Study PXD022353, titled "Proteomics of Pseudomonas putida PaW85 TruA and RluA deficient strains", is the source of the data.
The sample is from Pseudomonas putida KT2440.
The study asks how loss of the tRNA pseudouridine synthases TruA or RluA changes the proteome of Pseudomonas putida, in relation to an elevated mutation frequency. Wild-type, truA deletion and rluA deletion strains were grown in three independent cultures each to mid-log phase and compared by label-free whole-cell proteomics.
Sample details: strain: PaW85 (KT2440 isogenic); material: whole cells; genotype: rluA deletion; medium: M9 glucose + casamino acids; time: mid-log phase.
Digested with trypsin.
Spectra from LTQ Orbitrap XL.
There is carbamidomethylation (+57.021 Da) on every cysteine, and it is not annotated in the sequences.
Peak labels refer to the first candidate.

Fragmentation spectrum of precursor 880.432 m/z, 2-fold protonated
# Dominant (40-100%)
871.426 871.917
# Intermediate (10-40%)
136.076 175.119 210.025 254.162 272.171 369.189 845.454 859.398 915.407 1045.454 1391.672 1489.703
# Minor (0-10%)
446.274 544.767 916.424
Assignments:
y1: 175.12
b2: 254.16
b3: 369.19
y4: 446.27
y8: 845.45
prec-H2O++: 871.43
prec-NH3++: 871.92
b7: 915.41
y12: 1391.67
Assignment: RPDFFHDAAQETAVR
Conf.: 90%
Explained intensity: 74%; Backbone bonds with an ion: 5 of 14; Protein: Cell division protein ZapE (zapE, Q88NA0); Species: Pseudomonas putida